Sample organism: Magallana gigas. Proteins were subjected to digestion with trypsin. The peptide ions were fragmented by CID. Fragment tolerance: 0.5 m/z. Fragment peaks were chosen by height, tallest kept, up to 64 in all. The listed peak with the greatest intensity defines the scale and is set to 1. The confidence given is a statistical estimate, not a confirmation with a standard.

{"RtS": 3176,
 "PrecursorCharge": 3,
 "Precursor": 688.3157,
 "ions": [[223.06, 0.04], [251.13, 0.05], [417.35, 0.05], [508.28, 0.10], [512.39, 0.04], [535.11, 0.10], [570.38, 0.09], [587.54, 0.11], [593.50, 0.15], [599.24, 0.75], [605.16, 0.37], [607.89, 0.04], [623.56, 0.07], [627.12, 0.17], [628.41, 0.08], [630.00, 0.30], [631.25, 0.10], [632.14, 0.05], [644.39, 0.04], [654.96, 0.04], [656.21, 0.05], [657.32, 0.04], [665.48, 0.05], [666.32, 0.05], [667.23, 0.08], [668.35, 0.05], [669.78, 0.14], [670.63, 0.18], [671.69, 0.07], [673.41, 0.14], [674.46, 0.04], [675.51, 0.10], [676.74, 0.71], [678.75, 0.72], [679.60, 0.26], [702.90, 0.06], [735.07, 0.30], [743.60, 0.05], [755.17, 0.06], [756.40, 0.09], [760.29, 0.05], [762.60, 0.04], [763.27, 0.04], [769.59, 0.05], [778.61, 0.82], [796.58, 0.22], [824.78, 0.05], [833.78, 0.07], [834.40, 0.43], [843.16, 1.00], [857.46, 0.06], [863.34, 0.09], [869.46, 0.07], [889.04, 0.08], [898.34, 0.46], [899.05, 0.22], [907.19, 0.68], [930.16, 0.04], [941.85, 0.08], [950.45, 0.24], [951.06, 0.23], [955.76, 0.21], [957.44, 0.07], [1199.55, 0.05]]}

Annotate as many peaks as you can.
a2 223.06
b2 251.13
b4 508.28
y4 512.39
y9^2 535.11
y10^2 570.38
y16^3 605.16
y11^2 or y5 627.12
y12-18^2 675.51
y13^2 735.07
y6 756.40
y14^2 778.61
y15^2 843.16
y7 869.46
y16^2 907.19
y17^2 950.45

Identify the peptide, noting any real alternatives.
YSQESTDLAAQLEDAEHR, 99%

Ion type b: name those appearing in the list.
b2 and b4.